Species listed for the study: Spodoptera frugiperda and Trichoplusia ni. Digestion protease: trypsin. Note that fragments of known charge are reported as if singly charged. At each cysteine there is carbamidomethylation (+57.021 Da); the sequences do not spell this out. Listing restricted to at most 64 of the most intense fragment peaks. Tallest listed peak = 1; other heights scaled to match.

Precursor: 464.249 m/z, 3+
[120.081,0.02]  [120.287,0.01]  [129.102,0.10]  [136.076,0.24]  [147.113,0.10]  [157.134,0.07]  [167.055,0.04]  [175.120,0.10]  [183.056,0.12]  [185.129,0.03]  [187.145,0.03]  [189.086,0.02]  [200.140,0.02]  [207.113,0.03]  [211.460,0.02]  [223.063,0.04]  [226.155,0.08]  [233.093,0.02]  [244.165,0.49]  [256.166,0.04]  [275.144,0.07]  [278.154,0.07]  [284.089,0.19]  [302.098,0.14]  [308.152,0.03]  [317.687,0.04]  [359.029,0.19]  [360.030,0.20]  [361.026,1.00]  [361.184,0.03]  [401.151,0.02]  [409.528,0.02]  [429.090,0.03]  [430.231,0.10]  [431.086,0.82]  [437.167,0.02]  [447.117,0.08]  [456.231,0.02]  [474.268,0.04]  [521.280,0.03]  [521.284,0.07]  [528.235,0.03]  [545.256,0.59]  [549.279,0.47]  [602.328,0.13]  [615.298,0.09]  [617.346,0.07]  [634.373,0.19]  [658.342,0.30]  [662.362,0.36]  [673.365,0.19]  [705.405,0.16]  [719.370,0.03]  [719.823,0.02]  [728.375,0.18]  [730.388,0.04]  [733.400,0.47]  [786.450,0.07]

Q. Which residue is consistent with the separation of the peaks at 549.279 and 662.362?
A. Between the peaks lies a gap of 113.083, matching leucine or isoleucine (L/I), for which the residue mass is 113.084.

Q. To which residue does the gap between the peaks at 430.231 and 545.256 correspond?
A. Between the peaks lies a gap of 115.025, matching aspartate (D), for which the residue mass is 115.027.

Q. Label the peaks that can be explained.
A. 147.113 y1 +K | 244.165 y2 +P | 430.231 y4 +GE | 545.256 y5 +D | 658.342 y6 +L | 549.279 b4 | 275.144 b4++ | 662.362 b5 +L | 733.400 b6 +A | 129.102 y1-H2O | 226.155 y2-H2O | 528.235 y5-NH3 | 521.284 a4 | 705.405 a6 | 284.089 internal DGE-H2O | 302.098 internal DGE | 136.076 imm(Y)

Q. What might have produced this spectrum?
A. YRTQLALDGEPK - confident, 99%